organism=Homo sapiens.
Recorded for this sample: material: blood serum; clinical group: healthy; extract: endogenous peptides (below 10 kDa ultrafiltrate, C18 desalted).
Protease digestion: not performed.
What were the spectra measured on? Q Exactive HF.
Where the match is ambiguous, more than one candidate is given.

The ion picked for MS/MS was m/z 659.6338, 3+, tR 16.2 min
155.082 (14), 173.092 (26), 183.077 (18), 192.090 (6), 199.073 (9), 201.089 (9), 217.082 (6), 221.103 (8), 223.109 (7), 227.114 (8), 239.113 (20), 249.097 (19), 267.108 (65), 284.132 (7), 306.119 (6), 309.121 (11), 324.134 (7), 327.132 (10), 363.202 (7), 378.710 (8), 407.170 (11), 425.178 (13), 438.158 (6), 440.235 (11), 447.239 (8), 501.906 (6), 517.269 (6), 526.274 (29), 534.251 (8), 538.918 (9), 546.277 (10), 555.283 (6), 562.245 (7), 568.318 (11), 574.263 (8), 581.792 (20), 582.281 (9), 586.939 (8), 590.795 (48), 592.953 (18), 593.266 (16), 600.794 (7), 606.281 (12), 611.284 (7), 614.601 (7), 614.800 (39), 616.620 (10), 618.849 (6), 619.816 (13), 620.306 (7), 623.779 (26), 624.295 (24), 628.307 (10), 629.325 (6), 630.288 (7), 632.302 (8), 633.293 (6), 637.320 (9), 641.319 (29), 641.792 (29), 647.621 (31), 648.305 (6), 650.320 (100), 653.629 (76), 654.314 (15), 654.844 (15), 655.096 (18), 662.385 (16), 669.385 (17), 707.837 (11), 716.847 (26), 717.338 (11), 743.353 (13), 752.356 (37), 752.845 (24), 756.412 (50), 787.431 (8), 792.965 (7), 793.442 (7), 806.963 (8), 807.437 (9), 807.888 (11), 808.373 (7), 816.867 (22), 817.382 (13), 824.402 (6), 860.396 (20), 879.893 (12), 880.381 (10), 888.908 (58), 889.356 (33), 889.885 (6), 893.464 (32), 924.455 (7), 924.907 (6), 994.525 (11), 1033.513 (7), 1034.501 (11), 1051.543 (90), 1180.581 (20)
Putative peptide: EAGSEADHEGTHSTKRGHA
Confidence: secure
Lower-ranked matches: n/a
Chemical formula: C78H121N29O32; Error: +3.2 ppm; Bond coverage: 15 of 18; Protein's organism: Homo sapiens; Neutral mass: 1975.880 Da; Order not fixed by the main ion series: D7-H8, T14-K15, H18-A19
Assignments:
- 173.092: a2
- 183.077: b2-H2O
- 199.073: int(SE-H2O)
- 201.089: b2
- 217.082: int(SE)
- 221.103: int(TH-H2O)
- 227.114: y2
- 239.113: int(TH)
- 249.097: int(HE-H2O)
- 267.108: int(HE)
- 284.132: y3
- 327.132: b4-H2O
- 378.710: y7++
- 425.178: int(HEGT)
- 440.235: y4
- 447.239: y8++
- 517.269: y10-H2O++
- 526.274: y10++
- 581.792: y11-H2O++
- 582.281: y11-NH3++
- 590.795: y11++
- 616.620: y18+++
- 650.320: y12-H2O++
- 653.629: precursor-H2O+++
- 669.385: y6
- 707.837: y13-H2O++
- 716.847: y13++
- 743.353: y14-H2O++
- 752.356: y14++
- 756.412: y7
- 808.373: y15-NH3++
- 816.867: y15++
- 860.396: y16++
- 879.893: y17-H2O++
- 880.381: y17-NH3++
- 888.908: y17++
- 893.464: y8
- 994.525: y9
- 1033.513: y10-H2O
- 1034.501: y10-NH3
- 1051.543: y10
- 1180.581: y11